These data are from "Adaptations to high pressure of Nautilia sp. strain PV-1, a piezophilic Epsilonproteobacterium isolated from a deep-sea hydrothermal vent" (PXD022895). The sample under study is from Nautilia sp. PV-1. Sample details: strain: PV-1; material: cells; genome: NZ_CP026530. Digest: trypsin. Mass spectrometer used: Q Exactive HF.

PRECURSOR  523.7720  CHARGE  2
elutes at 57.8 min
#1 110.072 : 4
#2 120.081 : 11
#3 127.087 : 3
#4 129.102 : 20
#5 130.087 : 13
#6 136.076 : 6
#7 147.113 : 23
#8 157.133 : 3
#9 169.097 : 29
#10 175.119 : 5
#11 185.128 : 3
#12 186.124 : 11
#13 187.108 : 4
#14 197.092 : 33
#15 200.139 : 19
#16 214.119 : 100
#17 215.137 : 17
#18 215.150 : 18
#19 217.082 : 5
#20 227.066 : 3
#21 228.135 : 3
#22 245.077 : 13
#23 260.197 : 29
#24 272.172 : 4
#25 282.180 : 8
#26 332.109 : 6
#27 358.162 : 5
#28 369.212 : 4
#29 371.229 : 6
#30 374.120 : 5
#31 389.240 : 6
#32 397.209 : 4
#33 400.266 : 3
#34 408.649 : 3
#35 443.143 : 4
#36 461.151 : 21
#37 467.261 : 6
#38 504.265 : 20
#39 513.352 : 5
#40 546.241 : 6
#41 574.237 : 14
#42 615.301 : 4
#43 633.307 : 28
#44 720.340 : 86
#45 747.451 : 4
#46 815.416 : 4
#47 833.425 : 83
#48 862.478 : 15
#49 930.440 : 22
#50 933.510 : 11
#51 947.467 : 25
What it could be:
  VNLSEDEIK	0.99
PTMs: none
Formula: C44H75N11O18
Monoisotopic mass: 1045.5292 Da
Bond coverage: 8 of 8
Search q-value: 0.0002
Source protein: PpiC domain-containing protein (NAMH_0972, B9L9R5)
Residues: 194-202
Measured neutral mass: 1045.529 Da
Peak labels: 129.102 [y(1)-H2O] | 130.087 [y(1)-NH3] | 147.113 [y(1)] | 186.124 [a(2)] | 197.092 [b(2)-NH3] | 200.139 [int. NL-CO] | 214.119 [b(2)] | 217.082 [int. SE] | 227.066 [int. ED-H2O] | 228.135 [int. NL] | 245.077 [int. ED] | 260.197 [y(2)] | 332.109 [int. SED] | 358.162 [int. DEI] | 371.229 [y(3)-H2O] | 374.120 [int. EDE] | 389.240 [y(3)] | 397.209 [b(4)-NH3] | 461.151 [int. SEDE] | 504.265 [y(4)] | 615.301 [y(5)-H2O] | 633.307 [y(5)] | 720.340 [y(6)] | 815.416 [y(7)-H2O] | 833.425 [y(7)] | 930.440 [y(8)-NH3] | 947.467 [y(8)]